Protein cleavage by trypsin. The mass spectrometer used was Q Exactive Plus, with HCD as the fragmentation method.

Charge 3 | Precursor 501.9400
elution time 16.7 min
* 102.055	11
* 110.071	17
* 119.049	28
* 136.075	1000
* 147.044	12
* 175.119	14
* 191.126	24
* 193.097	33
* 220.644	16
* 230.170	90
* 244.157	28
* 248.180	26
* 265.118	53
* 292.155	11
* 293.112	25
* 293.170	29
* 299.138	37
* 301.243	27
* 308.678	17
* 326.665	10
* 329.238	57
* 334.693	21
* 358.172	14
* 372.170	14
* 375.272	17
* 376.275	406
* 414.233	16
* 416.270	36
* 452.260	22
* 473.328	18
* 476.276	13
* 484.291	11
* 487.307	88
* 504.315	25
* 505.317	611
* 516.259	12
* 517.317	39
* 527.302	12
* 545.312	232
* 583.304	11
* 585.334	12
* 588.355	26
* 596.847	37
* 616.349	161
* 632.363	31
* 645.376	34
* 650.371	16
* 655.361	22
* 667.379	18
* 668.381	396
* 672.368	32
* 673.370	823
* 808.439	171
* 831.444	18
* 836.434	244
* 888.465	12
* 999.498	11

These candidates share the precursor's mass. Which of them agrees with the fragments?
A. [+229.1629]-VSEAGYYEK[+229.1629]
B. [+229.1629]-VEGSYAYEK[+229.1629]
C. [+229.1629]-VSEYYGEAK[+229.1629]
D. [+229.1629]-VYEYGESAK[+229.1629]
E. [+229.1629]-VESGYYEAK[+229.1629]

A fits best. Matched b and y ions by option: 13 for A, 7 for B, 4 for C, 2 for D and 3 for E.

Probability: 99%
Explained peaks:
| m/z | ion |
|---|---|
| 136.08 | Imm-Y |
| 673.37 | b5 |
| 505.32 | y2 |
| 376.28 | y1 |
| 668.38 | y3 |
| 836.43 | b6 |
| 545.31 | b3 |
| 808.44 | a6 |
| 616.35 | b4 |
| 230.17 | intact tag |
| 487.31 | y2-H2O |
| 329.24 | b1 |
| 265.12 | int. YE-CO |
| 517.32 | a3 |
| 416.27 | b2 |
| 645.38 | a5 |
| 244.16 | y2-H2O 2+ |
| 301.24 | a1 |
| 588.36 | a4 |
| 293.11 | int. YE |
| 655.36 | b5-H2O |
| 334.69 | y3 2+ |
| 831.44 | y4 |
| 650.37 | y3-H2O |
| 888.47 | y5 |
| 527.30 | b3-H2O |
| 999.50 | b7 |
| 102.06 | Imm-E |